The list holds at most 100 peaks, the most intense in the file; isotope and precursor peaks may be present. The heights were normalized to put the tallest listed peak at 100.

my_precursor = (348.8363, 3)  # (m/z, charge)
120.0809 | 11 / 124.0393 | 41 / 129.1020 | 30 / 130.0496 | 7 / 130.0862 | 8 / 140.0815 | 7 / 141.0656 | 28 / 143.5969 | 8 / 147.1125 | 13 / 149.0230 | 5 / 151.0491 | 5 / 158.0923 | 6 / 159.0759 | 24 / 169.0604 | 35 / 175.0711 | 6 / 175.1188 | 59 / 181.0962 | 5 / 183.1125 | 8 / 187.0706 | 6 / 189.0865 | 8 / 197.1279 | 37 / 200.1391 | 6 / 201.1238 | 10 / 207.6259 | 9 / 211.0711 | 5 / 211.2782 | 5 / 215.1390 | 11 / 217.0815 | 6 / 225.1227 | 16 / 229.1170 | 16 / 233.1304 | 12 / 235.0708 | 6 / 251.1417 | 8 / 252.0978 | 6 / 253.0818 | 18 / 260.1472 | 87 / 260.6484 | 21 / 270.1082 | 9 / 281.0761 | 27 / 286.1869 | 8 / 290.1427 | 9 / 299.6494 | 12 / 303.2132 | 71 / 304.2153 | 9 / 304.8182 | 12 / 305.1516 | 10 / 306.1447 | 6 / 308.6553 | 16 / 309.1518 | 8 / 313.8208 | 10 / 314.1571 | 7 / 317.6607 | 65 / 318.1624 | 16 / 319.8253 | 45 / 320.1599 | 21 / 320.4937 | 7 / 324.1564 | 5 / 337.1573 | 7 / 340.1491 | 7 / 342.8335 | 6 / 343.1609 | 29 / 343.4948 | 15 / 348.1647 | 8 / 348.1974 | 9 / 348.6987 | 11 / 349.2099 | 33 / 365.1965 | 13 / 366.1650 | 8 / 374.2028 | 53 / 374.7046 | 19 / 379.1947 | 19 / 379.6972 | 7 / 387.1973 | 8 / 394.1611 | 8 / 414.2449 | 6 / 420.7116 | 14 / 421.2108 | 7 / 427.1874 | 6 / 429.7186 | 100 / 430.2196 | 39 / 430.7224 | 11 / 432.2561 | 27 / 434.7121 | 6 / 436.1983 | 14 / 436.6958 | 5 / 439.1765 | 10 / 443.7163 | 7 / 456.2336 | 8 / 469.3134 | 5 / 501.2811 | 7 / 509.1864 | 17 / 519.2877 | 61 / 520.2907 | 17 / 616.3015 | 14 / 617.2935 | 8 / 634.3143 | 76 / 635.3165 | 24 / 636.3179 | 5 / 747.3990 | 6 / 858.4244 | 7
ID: N(-nh3)AELDSEKR [medium]
Precursor neutral mass: 1043.487 Da
Fragment assignments: 175.1188 = y1 | 303.2132 = y2 | 432.2561 = y3 | 519.2877 = y4 | 260.1472 = y4^2+ | 634.3143 = y5 | 317.6607 = y5^2+ | 747.3990 = y6 | 374.2028 = y6^2+ | 169.0604 = b2 | 158.0923 = y1-NH3 | 286.1869 = y2-NH3 | 143.5969 = y2-NH3^2+ | 414.2449 = y3-H2O | 207.6259 = y3-H2O^2+ | 501.2811 = y4-H2O | 251.1417 = y4-H2O^2+ | 616.3015 = y5-H2O | 617.2935 = y5-NH3 | 308.6553 = y5-H2O^2+ | 365.1965 = y6-H2O^2+ | 858.4244 = y7-H2O | 429.7186 = y7-H2O^2+ | 151.0491 = b2-H2O | 281.0761 = b3-NH3 | 394.1611 = b4-NH3 | 509.1864 = b5-NH3 | 141.0656 = a2 | 270.1082 = a3 | 342.8335 = parent-H2O^3+ | 343.1609 = parent-NH3^3+ | 189.0865 = SE-CO internal | 201.1238 = LD-CO internal | 217.0815 = SE internal | 229.1170 = LD internal | 260.6484 = y4^2+ isotope | 304.2153 = y2 isotope | 318.1624 = y5^2+ isotope | 343.4948 = parent-NH3^3+ isotope | 374.7046 = y6^2+ isotope | 430.2196 = y7-H2O^2+ isotope | 430.7224 = y7-H2O^2+ 2nd isotope | 520.2907 = y4 isotope | 635.3165 = y5 isotope | 636.3179 = y5 2nd isotope

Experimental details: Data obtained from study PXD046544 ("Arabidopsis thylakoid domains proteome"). The biological material was derived from Arabidopsis thaliana. Sample details: strain: Col-0; genotype: wild type; material: thylakoid stroma lamellae fraction. Proteolysis: trypsin. The spectra come from Q Exactive, and fragmentation was by HCD.